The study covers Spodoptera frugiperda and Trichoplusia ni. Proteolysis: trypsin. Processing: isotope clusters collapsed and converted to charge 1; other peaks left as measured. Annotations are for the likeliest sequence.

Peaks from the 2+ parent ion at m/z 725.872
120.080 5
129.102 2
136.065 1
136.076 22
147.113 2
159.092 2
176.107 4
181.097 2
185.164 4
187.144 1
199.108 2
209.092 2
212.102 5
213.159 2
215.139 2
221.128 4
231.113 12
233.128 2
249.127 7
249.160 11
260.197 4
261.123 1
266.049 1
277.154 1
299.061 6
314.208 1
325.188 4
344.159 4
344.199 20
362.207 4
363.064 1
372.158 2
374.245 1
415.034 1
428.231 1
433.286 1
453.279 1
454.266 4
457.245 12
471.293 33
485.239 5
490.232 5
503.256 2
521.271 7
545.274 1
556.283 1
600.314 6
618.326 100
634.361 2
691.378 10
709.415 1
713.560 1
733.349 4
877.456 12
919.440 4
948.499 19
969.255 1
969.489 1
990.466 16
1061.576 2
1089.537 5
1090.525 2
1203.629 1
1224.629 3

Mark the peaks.
147.113 y1, 521.271 y5, 618.326 y6, 733.349 y7, 919.440 y8, 990.466 y9, 1089.537 y10, 545.274 y10 2+, 249.127 b2, 362.207 b3, 129.102 y1-H2O, 231.113 b2-H2O, 344.199 b3-H2O, 221.128 a2, 185.164 int(LV-CO), 187.144 int(TL-CO), 213.159 int(LV), 215.139 int(TL), 314.208 int(TLV), 120.080 imm F, 136.076 imm Y, 159.092 imm W

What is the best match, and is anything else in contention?
FTLVAWDPPGYGK, 99%

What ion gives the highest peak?
The peak at m/z 618.326 belongs to y6, i.e. the last 6 residues (PPGYGK), charge 1+.

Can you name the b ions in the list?
b2 and b3.

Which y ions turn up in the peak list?
y1, y5, y6, y7, y8, y9 and y10.